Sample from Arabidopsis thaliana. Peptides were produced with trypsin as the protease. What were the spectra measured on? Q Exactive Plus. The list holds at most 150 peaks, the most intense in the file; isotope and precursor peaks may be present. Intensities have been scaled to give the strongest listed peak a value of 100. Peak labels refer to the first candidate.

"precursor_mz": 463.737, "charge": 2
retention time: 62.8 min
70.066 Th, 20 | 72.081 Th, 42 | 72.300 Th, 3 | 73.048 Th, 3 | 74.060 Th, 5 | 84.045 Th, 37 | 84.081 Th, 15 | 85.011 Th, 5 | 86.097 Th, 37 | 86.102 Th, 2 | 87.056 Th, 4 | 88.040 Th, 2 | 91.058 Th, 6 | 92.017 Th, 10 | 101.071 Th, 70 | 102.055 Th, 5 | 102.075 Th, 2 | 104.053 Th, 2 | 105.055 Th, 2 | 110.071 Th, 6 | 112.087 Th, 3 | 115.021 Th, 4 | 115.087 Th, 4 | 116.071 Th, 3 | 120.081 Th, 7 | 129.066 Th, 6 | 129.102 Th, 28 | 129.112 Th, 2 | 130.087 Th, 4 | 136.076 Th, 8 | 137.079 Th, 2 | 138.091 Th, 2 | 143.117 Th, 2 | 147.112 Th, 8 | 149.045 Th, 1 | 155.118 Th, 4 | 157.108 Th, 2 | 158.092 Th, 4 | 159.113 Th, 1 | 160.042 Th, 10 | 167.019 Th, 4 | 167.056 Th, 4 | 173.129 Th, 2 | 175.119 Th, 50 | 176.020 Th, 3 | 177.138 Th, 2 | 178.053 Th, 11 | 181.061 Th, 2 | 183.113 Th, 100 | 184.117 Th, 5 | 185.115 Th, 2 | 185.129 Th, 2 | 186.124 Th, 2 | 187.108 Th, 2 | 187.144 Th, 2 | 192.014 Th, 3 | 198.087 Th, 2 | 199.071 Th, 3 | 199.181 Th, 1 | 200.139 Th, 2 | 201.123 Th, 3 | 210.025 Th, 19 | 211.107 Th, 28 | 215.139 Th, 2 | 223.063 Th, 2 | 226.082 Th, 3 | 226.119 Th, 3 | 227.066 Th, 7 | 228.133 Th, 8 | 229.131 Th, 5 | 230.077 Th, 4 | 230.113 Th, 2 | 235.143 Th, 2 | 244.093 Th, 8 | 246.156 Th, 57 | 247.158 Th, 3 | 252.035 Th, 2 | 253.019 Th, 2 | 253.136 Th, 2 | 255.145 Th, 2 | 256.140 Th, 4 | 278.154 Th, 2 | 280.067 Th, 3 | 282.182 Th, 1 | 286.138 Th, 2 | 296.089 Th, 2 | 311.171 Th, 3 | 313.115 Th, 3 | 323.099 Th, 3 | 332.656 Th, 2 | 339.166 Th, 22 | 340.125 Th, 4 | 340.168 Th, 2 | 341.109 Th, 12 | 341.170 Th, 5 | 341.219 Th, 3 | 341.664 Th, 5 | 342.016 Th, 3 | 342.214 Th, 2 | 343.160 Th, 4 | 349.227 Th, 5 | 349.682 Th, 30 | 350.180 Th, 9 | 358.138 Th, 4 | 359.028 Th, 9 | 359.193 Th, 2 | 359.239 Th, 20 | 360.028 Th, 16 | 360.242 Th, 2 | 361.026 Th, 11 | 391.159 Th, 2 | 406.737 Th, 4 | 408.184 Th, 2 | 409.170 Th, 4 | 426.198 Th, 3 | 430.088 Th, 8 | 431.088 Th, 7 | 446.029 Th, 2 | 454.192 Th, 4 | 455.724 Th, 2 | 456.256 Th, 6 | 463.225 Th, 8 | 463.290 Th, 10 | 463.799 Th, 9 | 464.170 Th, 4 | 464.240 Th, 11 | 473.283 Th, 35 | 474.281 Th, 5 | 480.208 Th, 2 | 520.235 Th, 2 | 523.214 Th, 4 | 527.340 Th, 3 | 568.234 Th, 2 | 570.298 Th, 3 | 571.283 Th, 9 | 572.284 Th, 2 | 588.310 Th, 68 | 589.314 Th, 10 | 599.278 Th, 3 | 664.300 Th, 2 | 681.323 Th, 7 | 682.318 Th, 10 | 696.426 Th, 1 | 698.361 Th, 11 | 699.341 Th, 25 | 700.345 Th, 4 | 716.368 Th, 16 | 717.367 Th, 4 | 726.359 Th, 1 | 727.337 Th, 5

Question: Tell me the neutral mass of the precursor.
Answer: Multiplying (m/z − 1.00728) by 2 gives a neutral mass of 925.459 Da.

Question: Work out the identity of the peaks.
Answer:
* 183.113 = a2+
* 101.071 = imm. Q
* 588.310 = y5+
* 246.156 = y2+
* 175.119 = y1+
* 72.081 = imm. V
* 86.097 = imm. L/I
* 84.045 = a1+
* 473.283 = y4+
* 349.682 = y6-H2O++
* 211.107 = b2+
* 699.341 = y6-NH3+
* 339.166 = b3+
* 359.239 = y3+
* 716.368 = y6+
* 698.361 = y6-H2O+
* 589.314 = y5+ isotope
* 571.283 = y5-NH3+
* 228.133 = int VQ
* 244.093 = int QD
* 681.323 = b6+
* 456.256 = y4-NH3+
* 184.117 = a2+ isotope
* 229.131 = y2-NH3+
* 454.192 = b4+
* 358.138 = int QDN
* 87.056 = imm. N
* 158.092 = y1-NH3+
* 343.160 = int VQD
* 717.367 = y6+ isotope
* 700.345 = y6-NH3+ isotope
* 230.077 = int DN
* 311.171 = a3+
* 247.158 = y2+ isotope
* 112.087 = imm. R-NH3
* 570.298 = y5-H2O+
* 426.198 = a4+
* 340.168 = b3+ isotope
* 360.242 = y3+ isotope
* 200.139 = int VQ-CO
* 185.129 = int LA
* 342.214 = y3-NH3+
* 129.112 = imm. R
* 157.108 = y1-H2O+
* 664.300 = b6-NH3+
* 88.040 = imm. D
* 102.075 = imm. Q isotope
* 568.234 = b5+
* 572.284 = y5-NH3+ isotope

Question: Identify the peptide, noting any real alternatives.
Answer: {"[-17.0265]-QVQDNLAR": "99%"}

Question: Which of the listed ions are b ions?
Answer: b2, b3, b4, b5 and b6.

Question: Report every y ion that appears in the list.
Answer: y1, y2, y3, y4, y5 and y6.

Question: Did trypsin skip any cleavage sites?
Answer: No.